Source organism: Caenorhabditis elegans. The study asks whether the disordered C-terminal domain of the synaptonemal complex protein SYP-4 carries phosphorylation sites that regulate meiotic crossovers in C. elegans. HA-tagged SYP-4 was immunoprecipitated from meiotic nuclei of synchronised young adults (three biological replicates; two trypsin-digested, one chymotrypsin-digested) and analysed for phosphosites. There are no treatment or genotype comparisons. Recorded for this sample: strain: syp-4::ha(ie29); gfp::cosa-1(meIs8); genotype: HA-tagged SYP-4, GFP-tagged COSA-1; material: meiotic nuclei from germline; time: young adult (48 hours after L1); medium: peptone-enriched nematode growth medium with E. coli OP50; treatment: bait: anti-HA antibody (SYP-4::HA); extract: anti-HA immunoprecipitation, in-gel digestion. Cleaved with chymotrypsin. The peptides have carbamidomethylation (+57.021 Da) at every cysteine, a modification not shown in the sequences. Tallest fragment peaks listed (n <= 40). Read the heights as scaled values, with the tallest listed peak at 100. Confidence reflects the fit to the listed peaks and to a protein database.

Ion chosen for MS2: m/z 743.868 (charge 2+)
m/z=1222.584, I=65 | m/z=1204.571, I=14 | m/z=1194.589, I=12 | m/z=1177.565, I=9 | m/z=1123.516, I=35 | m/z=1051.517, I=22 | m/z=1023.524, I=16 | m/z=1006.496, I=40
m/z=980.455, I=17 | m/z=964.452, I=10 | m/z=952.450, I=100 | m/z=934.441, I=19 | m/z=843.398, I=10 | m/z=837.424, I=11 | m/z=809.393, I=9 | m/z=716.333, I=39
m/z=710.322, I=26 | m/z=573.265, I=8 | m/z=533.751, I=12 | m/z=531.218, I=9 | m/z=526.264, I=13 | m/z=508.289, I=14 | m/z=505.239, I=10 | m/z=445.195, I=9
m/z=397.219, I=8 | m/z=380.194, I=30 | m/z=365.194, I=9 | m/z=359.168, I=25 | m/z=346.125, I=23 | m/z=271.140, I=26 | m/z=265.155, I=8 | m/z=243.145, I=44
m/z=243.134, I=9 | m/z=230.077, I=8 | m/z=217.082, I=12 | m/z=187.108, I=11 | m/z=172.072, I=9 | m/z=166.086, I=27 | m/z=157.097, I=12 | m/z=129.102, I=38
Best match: LEHKGSANDVGGGVF (confidence 99%)
Modified residues: none; Observed mass: 1485.721 Da; Stretches of unproven order: L1-E2, G5-N8
Peak annotations:
- 952.45: b9
- 1222.58: b13
- 129.10: int VG-CO
- 380.19: b3
- 166.09: y1
- 271.14: int VGGG
- 1051.52: b10
- 934.44: b9-H2O
- 1023.52: a10
- 508.29: b4
- 1204.57: b13-H2O
- 526.26: b10(2+)
- 1194.59: a13
- 157.10: int VG
- 837.42: b8
- 243.13: b2
- 172.07: int GGG
- 265.16: y2
- 230.08: int ND